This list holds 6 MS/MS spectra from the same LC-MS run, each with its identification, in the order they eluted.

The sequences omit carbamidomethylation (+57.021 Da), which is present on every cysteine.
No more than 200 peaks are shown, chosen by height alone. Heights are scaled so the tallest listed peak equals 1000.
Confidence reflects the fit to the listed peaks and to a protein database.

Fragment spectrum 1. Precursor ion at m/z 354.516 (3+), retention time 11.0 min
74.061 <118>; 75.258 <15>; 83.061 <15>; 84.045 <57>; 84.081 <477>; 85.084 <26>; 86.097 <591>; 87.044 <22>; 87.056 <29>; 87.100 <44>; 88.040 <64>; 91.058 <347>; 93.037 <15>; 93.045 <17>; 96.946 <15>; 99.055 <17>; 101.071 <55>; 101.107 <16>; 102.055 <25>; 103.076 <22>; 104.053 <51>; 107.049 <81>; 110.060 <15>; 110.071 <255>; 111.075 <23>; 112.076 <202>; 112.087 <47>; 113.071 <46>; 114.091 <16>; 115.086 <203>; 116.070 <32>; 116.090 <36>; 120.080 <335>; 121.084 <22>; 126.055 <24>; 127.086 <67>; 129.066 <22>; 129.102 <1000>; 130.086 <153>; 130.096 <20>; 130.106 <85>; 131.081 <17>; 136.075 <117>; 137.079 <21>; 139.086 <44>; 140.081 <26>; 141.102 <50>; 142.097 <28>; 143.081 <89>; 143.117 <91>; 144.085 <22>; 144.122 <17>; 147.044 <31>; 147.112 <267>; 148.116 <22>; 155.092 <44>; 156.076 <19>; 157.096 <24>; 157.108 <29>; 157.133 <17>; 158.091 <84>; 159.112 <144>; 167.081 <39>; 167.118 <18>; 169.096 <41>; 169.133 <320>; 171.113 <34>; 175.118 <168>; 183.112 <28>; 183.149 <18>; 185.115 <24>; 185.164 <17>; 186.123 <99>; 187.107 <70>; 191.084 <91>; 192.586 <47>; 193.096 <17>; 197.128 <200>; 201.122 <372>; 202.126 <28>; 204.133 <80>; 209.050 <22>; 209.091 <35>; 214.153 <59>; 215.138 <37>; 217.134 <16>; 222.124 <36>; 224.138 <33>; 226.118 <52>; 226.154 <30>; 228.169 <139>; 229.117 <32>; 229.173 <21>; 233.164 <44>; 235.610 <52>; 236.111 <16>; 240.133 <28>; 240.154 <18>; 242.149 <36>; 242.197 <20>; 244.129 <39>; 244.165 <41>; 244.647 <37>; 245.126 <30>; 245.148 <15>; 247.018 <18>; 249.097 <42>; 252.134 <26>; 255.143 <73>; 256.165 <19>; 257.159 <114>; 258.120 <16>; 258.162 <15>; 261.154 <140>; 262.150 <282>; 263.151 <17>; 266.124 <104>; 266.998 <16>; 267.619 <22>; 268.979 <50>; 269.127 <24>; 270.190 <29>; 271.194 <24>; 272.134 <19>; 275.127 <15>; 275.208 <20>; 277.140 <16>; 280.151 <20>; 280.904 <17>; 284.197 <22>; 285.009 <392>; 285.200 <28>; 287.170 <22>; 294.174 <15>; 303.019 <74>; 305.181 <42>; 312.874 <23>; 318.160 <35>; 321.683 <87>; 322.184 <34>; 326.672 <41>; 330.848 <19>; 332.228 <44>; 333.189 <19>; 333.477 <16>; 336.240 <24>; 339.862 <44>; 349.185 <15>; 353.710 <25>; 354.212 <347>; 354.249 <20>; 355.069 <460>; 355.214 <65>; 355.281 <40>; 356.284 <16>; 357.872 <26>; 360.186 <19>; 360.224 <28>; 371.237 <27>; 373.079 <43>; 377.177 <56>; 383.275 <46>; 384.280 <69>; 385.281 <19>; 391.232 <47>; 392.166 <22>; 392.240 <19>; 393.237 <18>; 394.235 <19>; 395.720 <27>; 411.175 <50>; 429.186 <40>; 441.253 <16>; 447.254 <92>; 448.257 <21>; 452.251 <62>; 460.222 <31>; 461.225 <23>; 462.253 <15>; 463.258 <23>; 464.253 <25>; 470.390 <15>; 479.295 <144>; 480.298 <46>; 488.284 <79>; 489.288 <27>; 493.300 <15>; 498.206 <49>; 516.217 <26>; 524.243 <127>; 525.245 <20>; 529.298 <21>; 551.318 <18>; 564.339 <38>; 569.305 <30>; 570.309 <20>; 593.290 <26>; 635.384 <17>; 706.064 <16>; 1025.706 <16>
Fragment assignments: 74.061 [y1^2] | 84.045 [imm. Q-NH3] | 84.081 [imm. K-NH3] | 85.084 [imm. K-NH3 iso1] | 87.056 [imm. N] | 101.071 [imm. Q] | 101.107 [imm. K] | 110.071 [imm. H] | 111.075 [imm. H iso1] | 129.102 [y1-H2O] | 130.086 [y1-NH3] | 130.106 [y1-H2O iso1] | 131.081 [y2^2] | 136.075 [imm. Y] | 137.079 [imm. Y iso1] | 147.112 [y1] | 148.116 [y1 iso1] | 244.129 [y2-NH3] | 249.097 [b2-NH3] | 261.154 [y2] | 266.124 [b2] | 360.224 [y3] | 411.175 [b3-H2O] | 429.186 [b3] | 447.254 [y4] | 448.257 [y4 iso1] | 498.206 [b4-H2O] | 516.217 [b4] | 529.298 [y5-NH3]
Top hit: HQYSVSVNK, 0.90

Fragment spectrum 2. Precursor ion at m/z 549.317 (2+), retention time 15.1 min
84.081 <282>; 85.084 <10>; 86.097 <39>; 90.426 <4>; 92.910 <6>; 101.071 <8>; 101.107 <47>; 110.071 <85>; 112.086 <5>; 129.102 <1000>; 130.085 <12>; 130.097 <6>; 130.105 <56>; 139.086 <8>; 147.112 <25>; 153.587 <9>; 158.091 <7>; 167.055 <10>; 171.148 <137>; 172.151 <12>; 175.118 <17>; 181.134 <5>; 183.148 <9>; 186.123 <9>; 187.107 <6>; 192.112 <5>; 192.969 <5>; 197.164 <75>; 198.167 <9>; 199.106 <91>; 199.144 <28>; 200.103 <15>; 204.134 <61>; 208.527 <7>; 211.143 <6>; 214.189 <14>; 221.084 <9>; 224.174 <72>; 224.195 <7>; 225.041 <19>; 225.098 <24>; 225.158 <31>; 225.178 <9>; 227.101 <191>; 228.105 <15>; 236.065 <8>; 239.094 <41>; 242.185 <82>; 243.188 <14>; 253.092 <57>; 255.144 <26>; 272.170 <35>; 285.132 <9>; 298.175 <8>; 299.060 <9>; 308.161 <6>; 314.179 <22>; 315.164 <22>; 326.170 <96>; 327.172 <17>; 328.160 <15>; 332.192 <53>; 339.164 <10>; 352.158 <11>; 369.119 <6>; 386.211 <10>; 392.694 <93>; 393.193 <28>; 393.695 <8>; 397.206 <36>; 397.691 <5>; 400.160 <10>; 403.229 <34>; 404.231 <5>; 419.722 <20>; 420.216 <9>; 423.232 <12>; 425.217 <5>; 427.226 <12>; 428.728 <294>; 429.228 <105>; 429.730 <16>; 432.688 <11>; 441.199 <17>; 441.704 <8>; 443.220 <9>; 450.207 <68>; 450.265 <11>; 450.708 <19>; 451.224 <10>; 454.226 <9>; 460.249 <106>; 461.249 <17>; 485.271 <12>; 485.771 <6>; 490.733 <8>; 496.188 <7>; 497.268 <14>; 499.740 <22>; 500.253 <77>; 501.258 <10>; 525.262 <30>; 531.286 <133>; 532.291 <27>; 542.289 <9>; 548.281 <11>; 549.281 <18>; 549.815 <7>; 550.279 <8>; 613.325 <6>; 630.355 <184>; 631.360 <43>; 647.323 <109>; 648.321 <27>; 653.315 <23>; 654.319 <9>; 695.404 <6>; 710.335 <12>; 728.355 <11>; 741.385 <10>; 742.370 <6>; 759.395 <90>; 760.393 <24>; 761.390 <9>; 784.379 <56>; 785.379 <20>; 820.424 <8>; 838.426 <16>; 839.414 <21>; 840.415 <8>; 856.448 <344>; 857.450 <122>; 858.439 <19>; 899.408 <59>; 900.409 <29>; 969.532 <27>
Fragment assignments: 84.081 [imm. K-NH3] | 85.084 [imm. K-NH3 iso1] | 86.097 [imm. L/I] | 101.071 [imm. Q] | 101.107 [a1] | 129.102 [y1-H2O] | 130.085 [y1-NH3] | 130.105 [y1-H2O iso1] | 147.112 [y1] | 186.123 [y2-H2O] | 187.107 [y2-NH3] | 200.103 [int(AGA)] | 204.134 [y2] | 214.189 [a2] | 224.174 [b2-H2O] | 225.158 [b2-NH3] | 242.185 [b2] | 243.188 [b2 iso1] | 308.161 [int(PEV-H2O)] | 314.179 [y3-H2O] | 315.164 [y3-NH3] | 326.170 [int(PEV)] | 327.172 [int(PEV) iso1] | 328.160 [int(AGAQ)] | 332.192 [y3] | 397.206 [int(PEVA)] | 403.229 [y4] | 404.231 [y4 iso1] | 419.722 [y9-H2O^2] | 420.216 [y9-NH3^2] | 428.728 [y9^2] | 429.228 [y9^2 iso1] | 429.730 [y9^2 iso2] | 443.220 [y5-NH3] | 450.265 [b4-H2O] | 454.226 [int(PEVAG)] | 460.249 [y5] | 461.249 [y5 iso1] | 485.271 [y10^2] | 485.771 [y10^2 iso1] | 525.262 [int(PEVAGA)] | 531.286 [y6] | 532.291 [y6 iso1] | 613.325 [y7-NH3] | 630.355 [y7] | 631.360 [y7 iso1] | 695.404 [b7] | 741.385 [y8-H2O] | 742.370 [y8-NH3] | 759.395 [y8] | 760.393 [y8 iso1] | 761.390 [y8 iso2] | 839.414 [y9-NH3] | 840.415 [y9-NH3 iso1] | 856.448 [y9] | 857.450 [y9 iso1] | 969.532 [y10]
Top hit: KLPEVAGAQGK, 0.90

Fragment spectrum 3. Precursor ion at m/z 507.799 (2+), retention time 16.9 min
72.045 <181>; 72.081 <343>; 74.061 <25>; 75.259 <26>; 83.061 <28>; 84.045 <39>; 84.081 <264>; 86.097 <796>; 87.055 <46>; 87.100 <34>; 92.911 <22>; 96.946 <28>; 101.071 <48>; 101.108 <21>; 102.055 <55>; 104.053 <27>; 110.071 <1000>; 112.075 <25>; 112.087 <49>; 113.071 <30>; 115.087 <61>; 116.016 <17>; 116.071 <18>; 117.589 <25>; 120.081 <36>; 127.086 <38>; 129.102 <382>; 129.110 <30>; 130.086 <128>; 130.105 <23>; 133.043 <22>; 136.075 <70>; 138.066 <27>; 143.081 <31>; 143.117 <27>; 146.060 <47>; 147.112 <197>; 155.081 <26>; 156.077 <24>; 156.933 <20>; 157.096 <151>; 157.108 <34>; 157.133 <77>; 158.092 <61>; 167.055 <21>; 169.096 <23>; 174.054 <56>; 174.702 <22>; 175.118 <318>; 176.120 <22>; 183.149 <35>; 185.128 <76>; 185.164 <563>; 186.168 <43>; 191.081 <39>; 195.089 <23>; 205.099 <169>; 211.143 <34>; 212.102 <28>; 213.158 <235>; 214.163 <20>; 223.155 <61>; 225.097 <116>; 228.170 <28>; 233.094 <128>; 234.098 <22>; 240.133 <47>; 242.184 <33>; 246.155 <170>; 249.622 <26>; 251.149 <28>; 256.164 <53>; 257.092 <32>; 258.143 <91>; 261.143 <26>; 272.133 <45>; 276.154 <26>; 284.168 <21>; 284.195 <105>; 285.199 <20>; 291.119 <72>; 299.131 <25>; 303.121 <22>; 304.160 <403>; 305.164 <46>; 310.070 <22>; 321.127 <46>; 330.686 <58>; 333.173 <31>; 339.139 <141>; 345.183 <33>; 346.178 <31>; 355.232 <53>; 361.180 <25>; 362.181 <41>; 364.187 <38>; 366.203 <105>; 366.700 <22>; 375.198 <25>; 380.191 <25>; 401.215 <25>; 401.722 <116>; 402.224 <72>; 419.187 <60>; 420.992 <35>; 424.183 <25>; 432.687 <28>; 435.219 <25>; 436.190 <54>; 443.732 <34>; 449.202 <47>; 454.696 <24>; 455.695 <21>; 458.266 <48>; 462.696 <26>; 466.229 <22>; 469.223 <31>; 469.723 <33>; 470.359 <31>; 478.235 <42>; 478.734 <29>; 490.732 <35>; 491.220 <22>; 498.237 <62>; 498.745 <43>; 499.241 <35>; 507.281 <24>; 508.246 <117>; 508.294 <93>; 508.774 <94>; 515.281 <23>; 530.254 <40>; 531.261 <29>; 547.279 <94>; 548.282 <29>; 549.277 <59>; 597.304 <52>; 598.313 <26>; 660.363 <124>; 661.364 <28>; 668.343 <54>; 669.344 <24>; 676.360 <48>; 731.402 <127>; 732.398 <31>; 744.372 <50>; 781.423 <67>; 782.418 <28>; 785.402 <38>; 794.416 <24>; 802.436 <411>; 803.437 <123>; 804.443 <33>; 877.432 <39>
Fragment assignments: 72.081 [imm. V] | 84.045 [imm. E-H2O] | 84.081 [imm. K-NH3] | 86.097 [imm. L/I] | 87.100 [imm. L/I iso1] | 101.108 [imm. K] | 102.055 [imm. E] | 112.087 [imm. R-NH3] | 115.087 [int(AA-CO)] | 143.081 [int(AA)] | 157.108 [y1-H2O] | 157.133 [int(IA-CO)] | 158.092 [y1-NH3] | 175.118 [y1] | 176.120 [y1 iso1] | 185.128 [int(IA)] | 185.164 [a2] | 186.168 [a2 iso1] | 213.158 [b2] | 214.163 [b2 iso1] | 242.184 [int(LK)] | 256.164 [int(IAA)] | 284.195 [b3] | 285.199 [b3 iso1] | 304.160 [y2] | 305.164 [y2 iso1] | 330.686 [y5^2] | 355.232 [b4] | 366.203 [y6^2] | 401.722 [y7^2] | 402.224 [y7^2 iso1] | 419.187 [y3] | 458.266 [y8^2] | 530.254 [y4-NH3] | 531.261 [y4-NH3 iso1] | 547.279 [y4] | 548.282 [y4 iso1] | 660.363 [y5] | 661.364 [y5 iso1] | 731.402 [y6] | 802.436 [y7] | 803.437 [y7 iso1] | 804.443 [y7 iso2]
Top hit: VIAALKDER, 0.99

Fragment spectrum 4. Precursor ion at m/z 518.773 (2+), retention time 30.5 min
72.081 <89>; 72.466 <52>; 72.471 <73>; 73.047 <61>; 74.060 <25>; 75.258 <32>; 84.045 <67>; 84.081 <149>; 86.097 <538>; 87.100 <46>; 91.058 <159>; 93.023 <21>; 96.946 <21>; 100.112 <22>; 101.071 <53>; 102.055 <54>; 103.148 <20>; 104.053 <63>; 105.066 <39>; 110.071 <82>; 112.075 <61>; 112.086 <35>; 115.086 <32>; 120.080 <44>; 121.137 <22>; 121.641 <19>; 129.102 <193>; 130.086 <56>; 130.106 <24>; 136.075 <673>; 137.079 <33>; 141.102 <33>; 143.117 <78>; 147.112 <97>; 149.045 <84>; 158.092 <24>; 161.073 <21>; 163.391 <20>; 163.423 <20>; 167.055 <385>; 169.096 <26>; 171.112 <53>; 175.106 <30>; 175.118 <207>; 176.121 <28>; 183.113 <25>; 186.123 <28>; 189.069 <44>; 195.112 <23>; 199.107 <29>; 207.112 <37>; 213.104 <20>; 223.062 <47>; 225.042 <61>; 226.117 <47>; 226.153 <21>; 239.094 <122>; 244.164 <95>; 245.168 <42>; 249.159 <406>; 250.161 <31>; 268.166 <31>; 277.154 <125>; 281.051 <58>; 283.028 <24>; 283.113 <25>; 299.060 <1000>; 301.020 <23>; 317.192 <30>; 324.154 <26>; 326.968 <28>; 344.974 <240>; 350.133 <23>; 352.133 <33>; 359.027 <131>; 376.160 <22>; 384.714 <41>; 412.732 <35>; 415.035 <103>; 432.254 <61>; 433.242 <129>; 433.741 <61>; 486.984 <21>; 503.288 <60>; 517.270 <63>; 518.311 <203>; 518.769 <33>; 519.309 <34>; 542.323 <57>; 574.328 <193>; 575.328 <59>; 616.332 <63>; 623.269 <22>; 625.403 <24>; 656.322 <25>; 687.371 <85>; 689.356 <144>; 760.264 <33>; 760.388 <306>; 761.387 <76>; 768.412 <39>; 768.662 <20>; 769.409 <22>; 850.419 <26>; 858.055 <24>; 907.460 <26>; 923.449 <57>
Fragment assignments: 72.081 [imm. V] | 86.097 [imm. L/I] | 87.100 [imm. L/I iso1] | 112.086 [imm. R-NH3] | 136.075 [imm. Y] | 137.079 [imm. Y iso1] | 158.092 [y1-NH3] | 175.118 [y1] | 176.121 [y1 iso1] | 249.159 [a2] | 250.161 [a2 iso1] | 277.154 [b2] | 350.133 [int(YAD)] | 432.254 [y4] | 503.288 [y5] | 518.769 [p^2] | 574.328 [y6] | 575.328 [y6 iso1] | 689.356 [y7] | 760.388 [y8] | 761.387 [y8 iso1] | 923.449 [y9]
Top hit: LYADAAASVR, 0.99
Probable co-eluting peptide: MGYAVAEAAR (2+), giving 189.069 [b2] | 317.192 [y3] | 352.133 [b3] | 517.270 [y5] | 687.371 [y7] | 907.460 [y9]

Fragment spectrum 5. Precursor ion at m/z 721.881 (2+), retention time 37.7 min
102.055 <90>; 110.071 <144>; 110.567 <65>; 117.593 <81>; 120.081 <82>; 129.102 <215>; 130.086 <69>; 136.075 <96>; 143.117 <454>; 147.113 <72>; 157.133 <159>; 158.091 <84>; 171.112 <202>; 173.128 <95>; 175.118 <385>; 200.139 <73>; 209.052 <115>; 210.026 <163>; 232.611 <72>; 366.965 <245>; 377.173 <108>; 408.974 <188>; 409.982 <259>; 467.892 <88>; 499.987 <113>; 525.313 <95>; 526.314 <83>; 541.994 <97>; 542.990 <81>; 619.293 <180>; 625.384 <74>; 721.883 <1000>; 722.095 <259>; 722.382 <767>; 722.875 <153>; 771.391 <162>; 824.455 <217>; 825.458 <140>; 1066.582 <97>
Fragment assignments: 102.055 [imm. E] | 157.133 [a2] | 158.091 [y1-NH3] | 175.118 [y1] | 377.173 [y3] | 619.293 [y5] | 824.455 [b8] | 825.458 [b8 iso1] | 1066.582 [b10]
Top hit: AITVRPADLESDR, 0.90

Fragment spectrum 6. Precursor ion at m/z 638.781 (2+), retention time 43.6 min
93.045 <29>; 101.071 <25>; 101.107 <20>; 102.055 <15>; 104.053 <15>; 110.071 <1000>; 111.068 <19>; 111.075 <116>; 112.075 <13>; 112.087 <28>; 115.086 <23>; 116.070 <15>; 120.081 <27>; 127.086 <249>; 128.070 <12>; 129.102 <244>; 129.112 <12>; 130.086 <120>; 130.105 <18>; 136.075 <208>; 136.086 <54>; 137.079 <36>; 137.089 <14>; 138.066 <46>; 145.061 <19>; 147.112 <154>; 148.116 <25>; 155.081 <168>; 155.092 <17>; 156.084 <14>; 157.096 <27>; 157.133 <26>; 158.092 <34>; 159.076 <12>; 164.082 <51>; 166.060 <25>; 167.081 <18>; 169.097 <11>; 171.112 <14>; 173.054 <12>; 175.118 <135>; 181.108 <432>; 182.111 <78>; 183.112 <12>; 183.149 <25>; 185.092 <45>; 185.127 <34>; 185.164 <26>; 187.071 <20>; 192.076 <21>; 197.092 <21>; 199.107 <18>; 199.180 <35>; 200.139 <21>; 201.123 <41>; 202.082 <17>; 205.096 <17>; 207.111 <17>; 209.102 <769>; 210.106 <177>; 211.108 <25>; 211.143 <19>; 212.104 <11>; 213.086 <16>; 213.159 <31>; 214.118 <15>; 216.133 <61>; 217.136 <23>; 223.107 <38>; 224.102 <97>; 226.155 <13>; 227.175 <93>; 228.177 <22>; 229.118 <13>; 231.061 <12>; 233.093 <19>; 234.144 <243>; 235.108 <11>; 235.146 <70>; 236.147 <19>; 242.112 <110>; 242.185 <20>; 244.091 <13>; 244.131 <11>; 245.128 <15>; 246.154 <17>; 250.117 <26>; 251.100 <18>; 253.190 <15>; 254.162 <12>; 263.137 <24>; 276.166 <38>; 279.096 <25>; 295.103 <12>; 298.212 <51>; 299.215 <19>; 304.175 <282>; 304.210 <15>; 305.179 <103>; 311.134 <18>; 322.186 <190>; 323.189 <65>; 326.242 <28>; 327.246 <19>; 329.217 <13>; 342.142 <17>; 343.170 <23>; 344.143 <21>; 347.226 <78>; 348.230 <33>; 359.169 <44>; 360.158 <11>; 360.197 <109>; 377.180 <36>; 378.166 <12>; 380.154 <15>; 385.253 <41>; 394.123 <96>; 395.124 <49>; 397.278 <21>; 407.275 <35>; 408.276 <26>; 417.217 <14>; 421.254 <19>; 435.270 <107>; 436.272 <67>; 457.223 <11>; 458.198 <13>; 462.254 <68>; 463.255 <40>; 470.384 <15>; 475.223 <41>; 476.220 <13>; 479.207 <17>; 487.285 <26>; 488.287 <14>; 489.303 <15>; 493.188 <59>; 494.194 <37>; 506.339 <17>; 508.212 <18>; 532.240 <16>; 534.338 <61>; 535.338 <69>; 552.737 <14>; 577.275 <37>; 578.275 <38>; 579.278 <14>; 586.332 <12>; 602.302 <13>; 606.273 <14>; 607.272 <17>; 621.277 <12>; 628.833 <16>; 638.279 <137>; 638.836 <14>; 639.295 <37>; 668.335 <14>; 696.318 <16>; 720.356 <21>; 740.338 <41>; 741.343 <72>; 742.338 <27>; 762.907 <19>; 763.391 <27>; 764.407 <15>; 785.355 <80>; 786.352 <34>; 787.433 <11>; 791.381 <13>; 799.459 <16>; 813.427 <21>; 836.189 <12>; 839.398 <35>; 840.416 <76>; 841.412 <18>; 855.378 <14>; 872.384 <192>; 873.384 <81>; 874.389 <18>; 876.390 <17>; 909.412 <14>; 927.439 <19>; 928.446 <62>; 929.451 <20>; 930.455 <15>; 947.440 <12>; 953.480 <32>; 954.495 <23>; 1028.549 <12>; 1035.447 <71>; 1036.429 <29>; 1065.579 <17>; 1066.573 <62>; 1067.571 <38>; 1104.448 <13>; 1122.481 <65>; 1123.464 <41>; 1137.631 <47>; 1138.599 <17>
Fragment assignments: 112.087 [imm. R-NH3] | 120.081 [imm. F] | 127.086 [a2] | 129.112 [imm. R] | 136.075 [imm. Y] | 137.079 [imm. Y iso1] | 155.081 [b2] | 156.084 [b2 iso1] | 158.092 [y1-NH3] | 175.118 [y1] | 214.118 [a3] | 224.102 [b3-H2O] | 242.112 [b3] | 246.154 [y2] | 311.134 [y5-NH3^2] | 343.170 [y3-NH3] | 360.197 [y3] | 458.198 [y4-NH3] | 475.223 [y4] | 552.737 [y9-H2O^2] | 785.355 [y6] | 786.352 [y6 iso1] | 872.384 [y7] | 873.384 [y7 iso1] | 874.389 [y7 iso2] | 1035.447 [y8] | 1122.481 [y9]
Top hit: GPSYSFYDNAR, 0.99
Probable co-eluting peptide: HALIVYDDLSK (2+), giving 147.112 [y1] | 209.102 [b2] | 234.144 [y2] | 322.186 [b3] | 347.226 [y3] | 435.270 [b4] | 462.254 [y4] | 534.338 [b5] | 740.338 [y6] | 1065.579 [y9]

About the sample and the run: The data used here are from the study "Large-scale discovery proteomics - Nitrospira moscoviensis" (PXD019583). Source organism: Nitrospira moscoviensis. Deep discovery proteomics of the nitrite-oxidizing bacterium Nitrospira moscoviensis grown on nitrite in a membrane bioreactor, to confirm expression of a genome-scale metabolic model. A soluble/whole-cell protein digest was split into 8 high pH reversed-phase fractions, and a membrane protein fraction was digested with five protease schemes; each was injected in duplicate. Recorded for this sample: run type: fraction series; strain: M-1; genome: NZ_CP011801.1; material: cells; medium: NOB mineral salts medium with nitrite; setting: membrane bioreactor, steady state; extract: soluble protein fraction, high pH reversed-phase fractionated; fraction: high pH fraction 3. The proteins had been digested by trypsin. Mass spectrometer used: Q Exactive.